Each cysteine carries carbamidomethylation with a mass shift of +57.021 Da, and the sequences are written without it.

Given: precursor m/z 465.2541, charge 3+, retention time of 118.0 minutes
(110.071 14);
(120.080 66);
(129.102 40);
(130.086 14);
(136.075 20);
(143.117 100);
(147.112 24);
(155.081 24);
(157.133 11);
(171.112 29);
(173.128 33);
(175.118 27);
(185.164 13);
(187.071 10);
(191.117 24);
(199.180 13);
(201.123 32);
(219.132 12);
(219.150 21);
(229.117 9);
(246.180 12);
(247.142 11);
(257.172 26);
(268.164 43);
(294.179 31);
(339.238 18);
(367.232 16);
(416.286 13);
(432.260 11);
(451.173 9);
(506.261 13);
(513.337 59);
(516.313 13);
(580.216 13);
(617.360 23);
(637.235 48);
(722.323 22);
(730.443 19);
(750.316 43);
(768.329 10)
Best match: EMAHEGLLPGLVK
Confidence in the match: good
Also possible: none
Mods: none; Theoretical neutral mass: 1392.7435 Da; Precursor mass error: -2.2 ppm; Bonds covered: 5 of 12; Residues whose order the peaks leave open: E1-L7, G10-L11
Identified fragments: H immonium (110.07), y1-H2O (129.10), y1-NH3 (130.09), y1 (147.11), y2 (246.18), y5^2+ (257.17), int LPG (268.16), int PGLV (367.23), y4 (416.29), b4-H2O (451.17), y5 (513.34), b5-H2O (580.22), b6-H2O (637.24), b7-H2O (750.32), b7 (768.33)

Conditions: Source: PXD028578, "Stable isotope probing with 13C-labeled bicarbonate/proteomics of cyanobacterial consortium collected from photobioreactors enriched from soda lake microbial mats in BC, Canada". Sample conditions: organism: cyanobacterial consortium (Candidatus Phormidium alkaliphilum with heterotrophic bacteria); material: cell pellet; treatment: 13C-bicarbonate (2% 13C); setting: stirred photobioreactor, 16:8 h light:dark. The digest was prepared with trypsin. Mass spectrometer Q Exactive, fragmentation HCD.